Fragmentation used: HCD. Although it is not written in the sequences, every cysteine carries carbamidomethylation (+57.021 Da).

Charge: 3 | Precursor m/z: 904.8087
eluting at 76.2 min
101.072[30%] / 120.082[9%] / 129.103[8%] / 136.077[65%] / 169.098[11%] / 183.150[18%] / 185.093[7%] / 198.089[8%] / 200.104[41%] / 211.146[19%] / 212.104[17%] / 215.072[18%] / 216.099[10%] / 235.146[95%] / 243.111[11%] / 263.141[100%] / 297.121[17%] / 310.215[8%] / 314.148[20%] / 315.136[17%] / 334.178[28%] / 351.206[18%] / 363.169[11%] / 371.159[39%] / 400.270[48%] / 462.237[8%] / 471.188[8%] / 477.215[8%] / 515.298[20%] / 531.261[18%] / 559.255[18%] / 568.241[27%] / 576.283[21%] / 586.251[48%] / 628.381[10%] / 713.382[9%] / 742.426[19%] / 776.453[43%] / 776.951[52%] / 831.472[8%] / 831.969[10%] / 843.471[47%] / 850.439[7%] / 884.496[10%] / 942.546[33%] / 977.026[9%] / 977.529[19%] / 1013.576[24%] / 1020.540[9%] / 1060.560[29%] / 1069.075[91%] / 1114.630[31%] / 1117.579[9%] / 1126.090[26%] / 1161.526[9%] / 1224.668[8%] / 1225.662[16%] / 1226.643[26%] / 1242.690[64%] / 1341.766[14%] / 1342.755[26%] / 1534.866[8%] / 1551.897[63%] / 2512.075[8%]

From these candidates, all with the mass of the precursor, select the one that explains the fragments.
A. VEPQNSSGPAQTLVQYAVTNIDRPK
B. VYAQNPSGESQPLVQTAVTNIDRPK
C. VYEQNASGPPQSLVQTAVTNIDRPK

VYAQNPSGESQPLVQTAVTNIDRPK, listed as B. Matched b and y ions stand at 7 for A, 21 for B and 11 for C.

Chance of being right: 99%
Explained peaks: y3 +RPK 400.270, y4 +D 515.298, y5 +I 628.381, y6 +N 742.426, y7 +T 843.471, y8 +V 942.546, y9 +A 1013.576, y10 +T 1114.630, y11 +Q 1242.690, y12 +V 1341.766, y14 +PL 1551.897, y14++ 776.453, y18++ 977.026, y19++ +S 1020.540, y20++ +P 1069.075, y21++ +N 1126.090, b2 +VY 263.141, b3 +A 334.178, b4 +Q 462.237, b5 +N 576.283, b11 1161.526, y1-H2O 129.103, y11-H2O 1224.668, y11-NH3 1225.662, y14-NH3 1534.866, y15-H2O++ 831.472, y15-NH3++ 831.969, y20-NH3++ 1060.560, y21-NH3++ 1117.579, b5-NH3 559.255, a2 235.146, internal PL-CO 183.150, internal PS 185.093, internal SQ-H2O 198.089, internal AQ 200.104, internal PL 211.146, internal NP 212.104, internal SQ 216.099, internal QN 243.111, internal PLV 310.215, internal AQN 314.148, internal YAQ 363.169, internal PSGE 371.159, internal YAQN 477.215, internal PSGESQ 586.251, imm(Q) 101.072, imm(Y) 136.077, y14++ iso1 776.951, y18++ iso1 977.529